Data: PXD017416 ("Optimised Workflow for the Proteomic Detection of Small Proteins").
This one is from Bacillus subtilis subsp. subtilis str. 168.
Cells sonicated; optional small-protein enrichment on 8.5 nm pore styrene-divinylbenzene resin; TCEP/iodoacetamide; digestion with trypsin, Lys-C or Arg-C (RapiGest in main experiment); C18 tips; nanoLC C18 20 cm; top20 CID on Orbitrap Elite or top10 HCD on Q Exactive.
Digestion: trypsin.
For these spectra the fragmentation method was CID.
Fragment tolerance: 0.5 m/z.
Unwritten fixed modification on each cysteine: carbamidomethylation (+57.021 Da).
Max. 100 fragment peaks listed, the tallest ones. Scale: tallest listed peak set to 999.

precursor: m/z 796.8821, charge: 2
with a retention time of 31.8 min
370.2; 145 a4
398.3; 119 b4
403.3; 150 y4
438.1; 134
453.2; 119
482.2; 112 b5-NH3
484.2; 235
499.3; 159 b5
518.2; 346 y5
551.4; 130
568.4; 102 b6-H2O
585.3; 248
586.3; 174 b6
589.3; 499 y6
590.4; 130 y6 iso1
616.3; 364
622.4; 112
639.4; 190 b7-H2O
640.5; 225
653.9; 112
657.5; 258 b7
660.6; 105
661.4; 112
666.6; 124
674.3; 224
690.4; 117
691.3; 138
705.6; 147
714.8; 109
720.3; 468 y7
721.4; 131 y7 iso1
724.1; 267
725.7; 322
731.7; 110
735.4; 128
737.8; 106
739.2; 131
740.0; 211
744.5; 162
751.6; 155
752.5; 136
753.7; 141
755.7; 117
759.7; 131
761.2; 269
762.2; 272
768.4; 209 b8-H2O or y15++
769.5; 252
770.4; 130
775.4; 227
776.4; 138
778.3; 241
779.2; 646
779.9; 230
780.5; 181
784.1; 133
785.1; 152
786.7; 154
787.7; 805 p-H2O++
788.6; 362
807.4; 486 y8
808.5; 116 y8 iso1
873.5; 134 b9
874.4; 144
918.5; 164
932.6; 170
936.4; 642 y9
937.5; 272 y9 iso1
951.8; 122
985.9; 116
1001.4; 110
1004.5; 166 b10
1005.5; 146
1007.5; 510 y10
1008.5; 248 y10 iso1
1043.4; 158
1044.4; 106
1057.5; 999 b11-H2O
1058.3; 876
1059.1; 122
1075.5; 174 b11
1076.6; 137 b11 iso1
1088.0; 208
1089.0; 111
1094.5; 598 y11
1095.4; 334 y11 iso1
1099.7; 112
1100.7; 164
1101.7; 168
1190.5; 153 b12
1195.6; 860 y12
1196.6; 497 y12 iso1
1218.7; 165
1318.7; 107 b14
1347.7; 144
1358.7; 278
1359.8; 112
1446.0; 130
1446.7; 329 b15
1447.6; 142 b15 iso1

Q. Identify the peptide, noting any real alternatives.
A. {"GLNITSAESMADGAQK": 0.99}

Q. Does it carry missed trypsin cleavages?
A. No site was missed.

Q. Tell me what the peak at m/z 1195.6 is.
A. Identity of m/z 1195.6: y12 - the last 12 residues (TSAESMADGAQK), charge 1+.

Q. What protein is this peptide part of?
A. Succinate--CoA ligase [ADP-forming] subunit beta (sucC, P80886), residues 365 to 380.